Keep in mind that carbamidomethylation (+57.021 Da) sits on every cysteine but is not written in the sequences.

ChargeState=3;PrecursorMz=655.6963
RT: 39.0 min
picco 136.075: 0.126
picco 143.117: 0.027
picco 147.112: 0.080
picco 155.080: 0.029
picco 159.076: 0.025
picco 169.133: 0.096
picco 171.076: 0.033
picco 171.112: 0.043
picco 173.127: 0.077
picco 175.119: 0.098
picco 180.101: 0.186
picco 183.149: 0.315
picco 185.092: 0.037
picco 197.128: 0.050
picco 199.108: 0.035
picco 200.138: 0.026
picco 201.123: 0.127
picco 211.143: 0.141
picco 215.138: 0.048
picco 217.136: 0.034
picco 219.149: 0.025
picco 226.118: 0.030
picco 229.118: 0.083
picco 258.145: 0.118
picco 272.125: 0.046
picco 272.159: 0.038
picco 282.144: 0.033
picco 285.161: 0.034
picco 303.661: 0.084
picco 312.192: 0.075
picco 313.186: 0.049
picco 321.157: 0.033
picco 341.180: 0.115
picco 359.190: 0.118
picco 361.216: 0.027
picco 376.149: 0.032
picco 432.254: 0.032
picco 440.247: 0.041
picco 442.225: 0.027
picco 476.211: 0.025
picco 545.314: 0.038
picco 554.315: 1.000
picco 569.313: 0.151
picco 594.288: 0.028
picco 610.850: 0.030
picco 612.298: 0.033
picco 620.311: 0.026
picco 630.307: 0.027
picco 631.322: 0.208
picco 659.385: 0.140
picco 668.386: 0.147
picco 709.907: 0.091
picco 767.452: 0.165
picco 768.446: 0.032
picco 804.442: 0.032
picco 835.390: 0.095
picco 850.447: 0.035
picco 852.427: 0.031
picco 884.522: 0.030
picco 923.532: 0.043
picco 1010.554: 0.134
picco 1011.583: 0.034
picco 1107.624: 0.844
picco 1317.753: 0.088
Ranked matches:
- SGLTSTTPIPSGVVVHAVSR, firm, 99%
Share of listed intensity explained: 69%
Bond coverage: 14 of 19
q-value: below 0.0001
Neutral mass: 1964.067 Da
Stretches of unproven order: S1-L3, S5-T6, G12-V13, V18-S19
Fragment annotation: {"int(GL-CO)": 143.117, "int(GL)": 171.112, "y1": 175.119, "int(PI-CO)": 183.149, "int(PS)": 185.092, "int(LT-H2O)": 197.128, "int(TP)": 199.108, "int(PI)": 211.143, "int(LT)": 215.138, "b3": 258.145, "int(GLT)": 272.159, "y5++": 285.161, "int(TPI)": 312.192, "b4-H2O": 341.180, "b4": 359.190, "y3": 361.216, "y4": 432.254, "int(PSGVV)": 440.247, "y11-H2O++": 545.314, "y11++": 554.315, "y5": 569.313, "y12++": 610.850, "b7-H2O": 630.307, "y13++": 659.385, "y6": 668.386, "y14++": 709.907, "y7": 767.452, "y9": 923.532, "y10": 1010.554, "y11": 1107.624, "y13": 1317.753}

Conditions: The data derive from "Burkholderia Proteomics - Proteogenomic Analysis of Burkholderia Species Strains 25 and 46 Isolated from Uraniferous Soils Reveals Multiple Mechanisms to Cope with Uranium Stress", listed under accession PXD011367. The sample was sourced from Burkholderia sp. H5.7(2011). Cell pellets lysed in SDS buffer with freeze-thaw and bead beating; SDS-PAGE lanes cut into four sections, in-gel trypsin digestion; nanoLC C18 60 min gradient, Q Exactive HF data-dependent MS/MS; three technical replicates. Experimental condition: strain: SRS-46; genome: SAMN08567954; material: cells; treatment: uranyl nitrate; dose: 1000 µM uranium; time: 1 day; medium: 4 M medium with 0.04% yeast extract. Digestion was done with trypsin.